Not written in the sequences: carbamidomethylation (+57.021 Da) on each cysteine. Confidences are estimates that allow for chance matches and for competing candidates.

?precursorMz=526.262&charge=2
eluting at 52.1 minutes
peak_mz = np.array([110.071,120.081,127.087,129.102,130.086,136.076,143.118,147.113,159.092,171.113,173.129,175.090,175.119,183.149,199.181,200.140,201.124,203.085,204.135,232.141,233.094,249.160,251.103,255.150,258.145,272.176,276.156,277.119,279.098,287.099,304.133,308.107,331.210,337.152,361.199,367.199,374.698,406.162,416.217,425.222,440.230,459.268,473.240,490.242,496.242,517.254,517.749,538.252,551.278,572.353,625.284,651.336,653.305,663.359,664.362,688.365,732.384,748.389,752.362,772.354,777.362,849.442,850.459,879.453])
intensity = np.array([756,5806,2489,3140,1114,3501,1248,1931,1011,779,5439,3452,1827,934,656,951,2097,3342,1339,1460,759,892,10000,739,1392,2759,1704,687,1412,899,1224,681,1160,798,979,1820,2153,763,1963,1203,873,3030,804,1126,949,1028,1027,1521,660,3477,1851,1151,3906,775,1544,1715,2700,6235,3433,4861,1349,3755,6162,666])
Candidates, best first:
1. AMTPIFDEK (0.99)
PTMs: none
Calculated monoisotopic mass: 1050.5056 Da
Share of listed intensity explained: 33%
Bond coverage: 6 of 8
Stretches of unproven order: A1-M2, F6-D7
Assigned peaks:
120.081,imm. F
129.102,y_1-H2O
130.086,y_1-NH3
147.113,y_1
175.090,a_2
203.085,b_2
258.145,y_2-H2O
276.156,y_2
304.133,b_3
374.698,y_6(2+)
416.217,y_7-H2O(2+)
425.222,y_7(2+)
473.240,PIFD internal
517.254,precursor-H2O(2+)
517.749,precursor-NH3(2+)
538.252,y_4
651.336,y_5
748.389,y_6
849.442,y_7

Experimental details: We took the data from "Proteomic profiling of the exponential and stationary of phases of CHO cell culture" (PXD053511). Organism(s): Cricetulus griseus. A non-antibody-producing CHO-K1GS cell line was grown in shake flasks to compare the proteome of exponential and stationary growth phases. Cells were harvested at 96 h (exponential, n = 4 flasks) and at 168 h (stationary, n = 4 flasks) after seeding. The sample: strain: CHO-K1GS (non-antibody producing); material: cell pellet; medium: CD FortiCHO with 4 mM L-glutamine; treatment: cycloheximide before harvest; dose: 100 µg/ml for 5 min; time: 96 h (exponential phase). Digestion was done with trypsin. The measurements used Orbitrap Eclipse as the mass spectrometer and HCD for fragmentation.